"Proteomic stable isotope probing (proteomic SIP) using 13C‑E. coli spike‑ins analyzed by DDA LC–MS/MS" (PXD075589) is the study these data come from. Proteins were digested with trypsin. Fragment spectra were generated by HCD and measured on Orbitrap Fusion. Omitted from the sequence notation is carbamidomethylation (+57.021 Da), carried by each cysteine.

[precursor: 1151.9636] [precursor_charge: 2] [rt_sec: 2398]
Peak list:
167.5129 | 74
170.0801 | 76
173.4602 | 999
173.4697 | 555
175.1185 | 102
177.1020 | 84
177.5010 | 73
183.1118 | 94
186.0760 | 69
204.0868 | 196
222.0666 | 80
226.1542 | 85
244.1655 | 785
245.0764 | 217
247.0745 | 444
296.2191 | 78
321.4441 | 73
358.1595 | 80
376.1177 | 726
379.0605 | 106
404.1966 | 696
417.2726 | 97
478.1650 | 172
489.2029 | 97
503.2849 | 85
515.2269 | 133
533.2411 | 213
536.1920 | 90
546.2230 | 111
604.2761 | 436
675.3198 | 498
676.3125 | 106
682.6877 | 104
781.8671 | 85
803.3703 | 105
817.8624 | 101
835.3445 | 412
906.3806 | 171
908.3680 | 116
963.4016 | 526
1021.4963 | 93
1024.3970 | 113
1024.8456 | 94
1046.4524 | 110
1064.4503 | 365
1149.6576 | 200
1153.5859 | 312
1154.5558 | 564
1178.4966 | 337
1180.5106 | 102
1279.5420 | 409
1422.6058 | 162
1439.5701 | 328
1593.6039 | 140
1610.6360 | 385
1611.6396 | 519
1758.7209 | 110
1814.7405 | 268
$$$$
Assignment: MDELGFGNCTNTGACAAECPK [0.99]
Modified residues: only the fixed ones | Precursor mass error: +0.2 ppm | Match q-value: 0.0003
Annotation: 226.1542 [y2-H2O]; 244.1655 [y2]; 245.0764 [internal DE]; 247.0745 [b2]; 358.1595 [internal DEL]; 376.1177 [b3]; 404.1966 [y3]; 489.2029 [b4]; 515.2269 [y4-H2O]; 533.2411 [y4]; 546.2230 [b5]; 604.2761 [y5]; 675.3198 [y6]; 835.3445 [y7]; 906.3806 [y8]; 963.4016 [y9]; 1064.4503 [y10]; 1178.4966 [y11]; 1279.5420 [y12]; 1439.5701 [y13]; 1593.6039 [y15-NH3]; 1610.6360 [y15]; 1611.6396 [y15 isotope]; 1814.7405 [y17]